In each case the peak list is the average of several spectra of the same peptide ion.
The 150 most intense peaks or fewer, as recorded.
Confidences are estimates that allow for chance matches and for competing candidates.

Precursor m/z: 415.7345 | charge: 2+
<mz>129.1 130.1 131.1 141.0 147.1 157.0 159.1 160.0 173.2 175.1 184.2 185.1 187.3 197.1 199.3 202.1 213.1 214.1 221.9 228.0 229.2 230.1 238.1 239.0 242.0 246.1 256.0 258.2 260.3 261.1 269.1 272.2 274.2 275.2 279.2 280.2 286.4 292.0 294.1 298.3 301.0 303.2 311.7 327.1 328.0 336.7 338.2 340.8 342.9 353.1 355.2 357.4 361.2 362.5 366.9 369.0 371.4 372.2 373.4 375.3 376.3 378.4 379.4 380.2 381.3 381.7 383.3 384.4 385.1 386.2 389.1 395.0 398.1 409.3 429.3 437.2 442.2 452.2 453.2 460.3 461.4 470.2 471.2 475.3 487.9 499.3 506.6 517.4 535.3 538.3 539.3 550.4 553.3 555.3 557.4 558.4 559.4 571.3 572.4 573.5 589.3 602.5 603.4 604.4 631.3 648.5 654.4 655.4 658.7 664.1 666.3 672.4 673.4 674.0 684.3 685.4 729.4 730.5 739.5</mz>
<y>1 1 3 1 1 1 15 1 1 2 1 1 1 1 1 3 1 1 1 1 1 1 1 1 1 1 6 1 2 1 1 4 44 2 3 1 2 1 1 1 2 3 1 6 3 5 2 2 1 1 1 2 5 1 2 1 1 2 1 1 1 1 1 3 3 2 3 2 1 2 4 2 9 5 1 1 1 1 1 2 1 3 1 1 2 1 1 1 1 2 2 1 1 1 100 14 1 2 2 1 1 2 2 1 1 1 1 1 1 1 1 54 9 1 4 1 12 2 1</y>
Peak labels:
260.3,y2
361.2,y3
460.3,y4
557.4,y5
279.2,y5^2+
672.4,y6
336.7,y6^2+
729.4,y7
159.1,b2
274.2,b3
470.2,b5
571.3,b6
684.3,b7
256.0,b3-H2O
131.1,a2
461.4,y4 13C
471.2,b5 13C
558.4,y5 13C
673.4,y6 13C
685.4,b7 13C
730.5,y7 13C
Best match: TGDPVTLK
Certainty: 99%
Molecular formula: C36H63N9O13
Source protein: Probable succinate dehydrogenase [ubiquinone] flavoprotein subunit, mitochondrial (sdh1, Q9UTJ7)
Residues: 610-617
Organism: Schizosaccharomyces pombe
Order not shown by the fragments: none

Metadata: The sample derives from Schizosaccharomyces pombe. The fragments were produced by CID. Fragment tolerance: 0.5 m/z.